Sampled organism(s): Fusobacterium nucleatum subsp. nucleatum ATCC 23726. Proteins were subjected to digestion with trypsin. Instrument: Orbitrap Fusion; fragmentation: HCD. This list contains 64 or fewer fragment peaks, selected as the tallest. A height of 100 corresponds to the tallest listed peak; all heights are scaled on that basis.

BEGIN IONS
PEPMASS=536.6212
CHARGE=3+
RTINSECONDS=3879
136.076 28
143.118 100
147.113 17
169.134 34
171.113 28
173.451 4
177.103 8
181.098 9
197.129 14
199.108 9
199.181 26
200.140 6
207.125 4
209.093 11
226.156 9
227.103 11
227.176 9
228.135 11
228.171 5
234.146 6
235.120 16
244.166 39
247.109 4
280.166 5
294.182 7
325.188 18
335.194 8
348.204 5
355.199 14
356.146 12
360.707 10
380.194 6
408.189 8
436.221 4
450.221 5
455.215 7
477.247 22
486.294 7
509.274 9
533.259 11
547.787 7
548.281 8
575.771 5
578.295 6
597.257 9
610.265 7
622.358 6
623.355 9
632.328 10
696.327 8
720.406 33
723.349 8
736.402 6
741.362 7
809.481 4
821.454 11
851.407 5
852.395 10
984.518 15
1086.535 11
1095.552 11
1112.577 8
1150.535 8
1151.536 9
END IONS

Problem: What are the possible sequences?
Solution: GIEPVQYTPHIEPK [0.99]

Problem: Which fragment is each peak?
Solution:
| m/z | ion |
|---|---|
| 143.12 | a2 |
| 244.17 | y2 |
| 169.13 | int. PV-CO |
| 720.41 | y6 |
| 136.08 | imm Y |
| 171.11 | b2 |
| 477.25 | int. PHIE |
| 325.19 | int. PVQ |
| 147.11 | y1 |
| 235.12 | int. PH |
| 984.52 | y8 |
| 355.20 | y3-H2O |
| 197.13 | int. PV |
| 209.09 | int. EP-H2O |
| 228.14 | int. VQ |
| 1095.55 | y9-NH3 |
| 821.45 | y7 |
| 227.10 | int. EP |
| 360.71 | y6++ |
| 623.36 | y5 |
| 181.10 | int. TP-H2O |
| 199.11 | int. TP |
| 226.16 | y2-H2O |
| 548.28 | y9-NH3++ |
| 1112.58 | y9 |
| 547.79 | y9-H2O++ |
| 486.29 | y4 |
| 380.19 | int. HIE |
| 200.14 | int. VQ-CO |
| 348.20 | int. PHI |
| 207.13 | int. PH-CO |

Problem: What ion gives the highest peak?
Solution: Identity of m/z 143.118: a2 - the first 2 residues (GI), charge 1+, minus CO.

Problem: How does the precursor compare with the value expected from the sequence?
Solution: Computed m/z 536.6191, giving +3.9 ppm error.

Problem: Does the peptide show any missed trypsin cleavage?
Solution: Zero.